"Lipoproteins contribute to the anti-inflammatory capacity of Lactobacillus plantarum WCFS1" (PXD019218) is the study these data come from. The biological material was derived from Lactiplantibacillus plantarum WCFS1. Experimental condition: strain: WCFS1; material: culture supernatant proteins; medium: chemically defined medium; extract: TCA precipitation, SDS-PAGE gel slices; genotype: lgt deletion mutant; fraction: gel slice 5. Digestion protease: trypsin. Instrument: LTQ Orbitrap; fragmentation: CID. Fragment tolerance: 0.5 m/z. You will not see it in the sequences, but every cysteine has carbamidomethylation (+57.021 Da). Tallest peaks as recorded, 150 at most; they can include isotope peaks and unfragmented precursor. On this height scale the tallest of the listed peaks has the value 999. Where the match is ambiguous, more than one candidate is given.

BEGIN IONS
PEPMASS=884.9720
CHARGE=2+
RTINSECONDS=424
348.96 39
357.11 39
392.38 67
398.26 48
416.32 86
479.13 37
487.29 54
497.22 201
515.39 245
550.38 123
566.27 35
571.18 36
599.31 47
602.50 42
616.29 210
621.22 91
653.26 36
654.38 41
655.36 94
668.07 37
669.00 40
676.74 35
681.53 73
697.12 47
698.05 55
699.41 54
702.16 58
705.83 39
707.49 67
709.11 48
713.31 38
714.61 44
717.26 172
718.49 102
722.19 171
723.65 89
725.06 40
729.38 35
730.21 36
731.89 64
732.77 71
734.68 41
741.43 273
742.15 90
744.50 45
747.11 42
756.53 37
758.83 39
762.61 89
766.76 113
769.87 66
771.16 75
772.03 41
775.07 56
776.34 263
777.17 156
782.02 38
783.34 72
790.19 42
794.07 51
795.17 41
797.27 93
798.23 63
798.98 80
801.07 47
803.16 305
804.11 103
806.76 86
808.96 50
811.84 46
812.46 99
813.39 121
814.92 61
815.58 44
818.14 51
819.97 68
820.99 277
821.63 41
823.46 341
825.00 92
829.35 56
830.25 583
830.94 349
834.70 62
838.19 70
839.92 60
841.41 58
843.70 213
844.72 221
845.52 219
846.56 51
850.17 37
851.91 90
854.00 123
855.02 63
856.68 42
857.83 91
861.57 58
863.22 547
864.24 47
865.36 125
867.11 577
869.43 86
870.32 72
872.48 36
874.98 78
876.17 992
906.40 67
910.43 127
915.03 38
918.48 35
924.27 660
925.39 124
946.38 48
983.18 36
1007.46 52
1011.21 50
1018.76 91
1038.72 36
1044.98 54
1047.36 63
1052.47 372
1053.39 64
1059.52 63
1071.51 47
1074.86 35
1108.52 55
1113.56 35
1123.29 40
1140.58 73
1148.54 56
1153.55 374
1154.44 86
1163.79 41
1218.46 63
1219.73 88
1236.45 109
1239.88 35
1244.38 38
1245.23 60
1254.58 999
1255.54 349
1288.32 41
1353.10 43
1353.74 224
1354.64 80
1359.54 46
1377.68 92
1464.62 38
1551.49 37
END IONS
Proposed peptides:
* TGEKVTTKTTTASASSAK | confident, 99%
Formula: C72H129N21O30; Error: +4.5 ppm; Bond coverage: 12 of 17; Protein: Extracellular protein,gamma-D-glutamate-meso-diaminopimelate muropeptidase (lp_3421, F9UUA0); Observed mass: 1767.929 Da
Interpreted peaks:
m/z 550.38: y6
m/z 621.22: y7
m/z 722.19: y8
m/z 823.46: y9
m/z 924.27: y10
m/z 1052.47: y11
m/z 1153.55: y12
m/z 1254.58: y13
m/z 1353.74: y14
m/z 741.43: y15++
m/z 416.32: b4
m/z 515.39: b5
m/z 616.29: b6
m/z 717.26: b7
m/z 946.38: b9
m/z 1148.54: b11
m/z 1219.73: b12
m/z 1377.68: b14
m/z 776.34: b16++
m/z 906.40: y10-H2O
m/z 398.26: b4-H2O
m/z 497.22: b5-H2O
m/z 599.31: b6-NH3
m/z 699.41: b7-H2O
m/z 487.29: a5
m/z 876.17: p-H2O++
m/z 925.39: y10 M+1
m/z 1053.39: y11 M+1
m/z 1154.44: y12 M+1
m/z 1255.54: y13 M+1
m/z 1354.64: y14 M+1